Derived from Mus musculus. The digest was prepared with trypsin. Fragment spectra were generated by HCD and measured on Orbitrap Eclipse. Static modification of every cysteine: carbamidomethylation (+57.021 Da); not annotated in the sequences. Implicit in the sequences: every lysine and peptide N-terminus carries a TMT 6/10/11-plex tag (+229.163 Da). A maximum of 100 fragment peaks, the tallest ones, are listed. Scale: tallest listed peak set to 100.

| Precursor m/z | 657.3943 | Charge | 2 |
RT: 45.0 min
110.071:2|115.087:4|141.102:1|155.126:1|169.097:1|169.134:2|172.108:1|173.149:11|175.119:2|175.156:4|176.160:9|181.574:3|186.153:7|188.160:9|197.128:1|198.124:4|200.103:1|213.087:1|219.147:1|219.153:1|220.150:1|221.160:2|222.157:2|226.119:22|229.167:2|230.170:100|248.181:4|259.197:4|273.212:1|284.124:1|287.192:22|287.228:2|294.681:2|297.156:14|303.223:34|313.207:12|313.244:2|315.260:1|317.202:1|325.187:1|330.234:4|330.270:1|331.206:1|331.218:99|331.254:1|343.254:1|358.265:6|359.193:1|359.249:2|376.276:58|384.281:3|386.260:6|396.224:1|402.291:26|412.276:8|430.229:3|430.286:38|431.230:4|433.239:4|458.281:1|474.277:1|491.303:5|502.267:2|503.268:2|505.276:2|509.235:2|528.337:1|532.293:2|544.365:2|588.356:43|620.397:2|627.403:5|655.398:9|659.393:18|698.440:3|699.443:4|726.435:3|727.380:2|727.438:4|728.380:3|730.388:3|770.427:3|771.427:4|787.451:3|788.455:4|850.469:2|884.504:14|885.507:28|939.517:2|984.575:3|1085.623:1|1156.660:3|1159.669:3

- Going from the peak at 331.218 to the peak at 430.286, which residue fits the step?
  The interval measures 99.068 and matches valine (V), residue mass 99.068.

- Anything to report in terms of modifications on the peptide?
  No, none.

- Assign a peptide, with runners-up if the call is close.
  TVPQAPDK, 0.99

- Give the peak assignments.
  y1	376.276
y2	491.303
y3	588.356
y4	659.393
y5	787.451
y6	884.504
b1	331.218
b2	430.286
b4	655.398
b5	726.435
y1-H2O	358.265
y1-NH3	359.249
y2-NH3	474.277
y5-NH3	770.427
b2-H2O	412.276
a1	303.223
a2	402.291
a4	627.403
a5	698.440
internal AP-CO	141.102
internal AP	169.097
internal VP-CO	169.134
internal QA-CO	172.108
internal VP	197.128
internal PQ-CO	198.124
internal QA	200.103
internal PD	213.087
internal PQ	226.119
internal APD	284.124
internal PQA	297.156
internal VPQ	325.187
internal VPQA	396.224
internal PQAPD	509.235
tag ion	230.170

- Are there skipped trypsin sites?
  The peptide contains none.

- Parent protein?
  G protein-regulated inducer of neurite outgrowth 1 (Gprin1, Q3UNH4), residues 634 to 641.

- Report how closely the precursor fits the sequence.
  The theoretical m/z is 657.3951, which gives an error of -1.2 ppm.

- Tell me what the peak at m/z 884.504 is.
  The signal at m/z 884.504 is annotated y6: the last 6 residues (PQAPDK), charge 1+.